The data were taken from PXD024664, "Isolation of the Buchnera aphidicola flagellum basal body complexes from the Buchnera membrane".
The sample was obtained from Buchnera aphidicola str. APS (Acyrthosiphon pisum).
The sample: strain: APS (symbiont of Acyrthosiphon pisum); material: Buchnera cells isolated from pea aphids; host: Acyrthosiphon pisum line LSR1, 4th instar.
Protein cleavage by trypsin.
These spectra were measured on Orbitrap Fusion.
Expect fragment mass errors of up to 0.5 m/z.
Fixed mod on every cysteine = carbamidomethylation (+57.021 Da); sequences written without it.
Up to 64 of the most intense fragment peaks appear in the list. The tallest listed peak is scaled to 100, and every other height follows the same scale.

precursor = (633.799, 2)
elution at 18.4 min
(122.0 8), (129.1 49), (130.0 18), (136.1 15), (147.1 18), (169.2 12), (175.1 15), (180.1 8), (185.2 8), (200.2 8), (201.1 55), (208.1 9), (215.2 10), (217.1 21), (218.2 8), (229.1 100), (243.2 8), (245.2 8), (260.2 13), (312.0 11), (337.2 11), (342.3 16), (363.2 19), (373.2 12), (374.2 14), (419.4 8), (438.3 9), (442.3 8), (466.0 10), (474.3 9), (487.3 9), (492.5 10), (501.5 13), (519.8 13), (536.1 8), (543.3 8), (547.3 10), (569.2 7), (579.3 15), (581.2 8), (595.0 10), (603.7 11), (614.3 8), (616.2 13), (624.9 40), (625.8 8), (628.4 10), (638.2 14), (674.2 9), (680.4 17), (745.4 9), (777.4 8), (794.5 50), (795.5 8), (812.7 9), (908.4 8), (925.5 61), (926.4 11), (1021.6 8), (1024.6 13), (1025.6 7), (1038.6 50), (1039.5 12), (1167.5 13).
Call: VEIMNTSESEK
Confidence: high
Modified residues: none
Monoisotopic mass: 1265.5809 Da
Intensity explained: 57%
Bond coverage: 8 of 10
From protein: Peptide chain release factor 1 (prfA, P57268)
Protein positions: 146-156
Measured neutral mass: 1265.583 Da
Annotated peaks: 147.1 is y1 | 363.2 is y3 | 579.3 is y5 | 680.4 is y6 | 794.5 is y7 | 925.5 is y8 | 1038.6 is y9 | 519.8 is y9 2+ | 1167.5 is y10 | 229.1 is b2 | 342.3 is b3 | 129.1 is y1-H2O | 474.3 is y4-H2O | 777.4 is y7-NH3 | 908.4 is y8-NH3 | 1021.6 is y9-NH3 | 569.2 is b5-H2O | 201.1 is a2 | 624.9 is prec-H2O 2+ | 795.5 is y7 isotope | 926.4 is y8 isotope | 1039.5 is y9 isotope